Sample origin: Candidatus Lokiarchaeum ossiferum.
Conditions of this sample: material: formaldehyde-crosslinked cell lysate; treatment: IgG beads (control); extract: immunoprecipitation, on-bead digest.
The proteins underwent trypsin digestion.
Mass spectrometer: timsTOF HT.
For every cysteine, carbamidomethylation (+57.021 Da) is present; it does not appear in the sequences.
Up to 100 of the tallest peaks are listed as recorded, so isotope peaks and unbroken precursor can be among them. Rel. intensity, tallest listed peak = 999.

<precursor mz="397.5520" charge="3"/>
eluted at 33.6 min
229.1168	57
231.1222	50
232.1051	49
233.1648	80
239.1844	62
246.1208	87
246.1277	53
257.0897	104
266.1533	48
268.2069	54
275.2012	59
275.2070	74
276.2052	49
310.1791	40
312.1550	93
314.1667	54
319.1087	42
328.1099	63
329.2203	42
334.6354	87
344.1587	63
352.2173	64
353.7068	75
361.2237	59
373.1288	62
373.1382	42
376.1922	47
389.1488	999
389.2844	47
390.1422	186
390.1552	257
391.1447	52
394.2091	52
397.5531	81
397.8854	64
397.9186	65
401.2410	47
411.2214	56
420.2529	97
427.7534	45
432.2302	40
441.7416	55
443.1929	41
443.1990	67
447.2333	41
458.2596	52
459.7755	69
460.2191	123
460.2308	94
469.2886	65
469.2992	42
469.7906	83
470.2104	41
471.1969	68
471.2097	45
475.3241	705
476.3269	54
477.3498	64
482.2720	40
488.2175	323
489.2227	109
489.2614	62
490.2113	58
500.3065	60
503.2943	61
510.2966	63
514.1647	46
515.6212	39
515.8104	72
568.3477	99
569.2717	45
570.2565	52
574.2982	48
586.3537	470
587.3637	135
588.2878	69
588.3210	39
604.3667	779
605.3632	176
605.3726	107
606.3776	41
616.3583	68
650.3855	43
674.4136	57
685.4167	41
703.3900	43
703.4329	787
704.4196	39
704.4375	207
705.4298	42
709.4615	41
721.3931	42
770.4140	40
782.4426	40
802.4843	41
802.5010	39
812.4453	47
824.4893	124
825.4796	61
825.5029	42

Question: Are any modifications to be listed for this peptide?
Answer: No reportable modification.

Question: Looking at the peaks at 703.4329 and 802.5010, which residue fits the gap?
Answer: With a residue mass of 99.0684, valine (V) matches the gap of 99.0681.

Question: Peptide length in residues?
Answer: Residue count: 10.

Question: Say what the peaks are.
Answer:
- internal LD, 229.12
- a2, 246.13
- y2, 275.21
- internal SLK, 329.22
- y6++, 352.22
- b3, 389.15
- b3 isotope, 390.16
- parent+++, 397.55
- parent+++ isotope, 397.89
- internal ESLK, 458.26
- a4, 460.22
- b4-H2O, 470.21
- y4, 475.32
- y4 isotope, 476.33
- b4, 488.22
- b4 isotope, 489.22
- y9++, 515.81
- b5-H2O, 569.27
- y5-H2O, 586.35
- y5, 604.37
- y5 isotope, 605.37
- y5 2nd isotope, 606.38
- y6, 703.43
- y6 isotope, 704.44
- y7, 802.50

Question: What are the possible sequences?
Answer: CLDVVESLKK
Match confidence: almost certain
Competing matches: none found

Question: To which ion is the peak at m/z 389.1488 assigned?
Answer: m/z 389.1488 corresponds to b3, i.e. the first 3 residues (CLD), charge 1+.

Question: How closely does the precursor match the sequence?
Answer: We calculate m/z 397.5532, so the error is -2.9 ppm.

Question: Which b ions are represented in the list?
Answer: b3 and b4.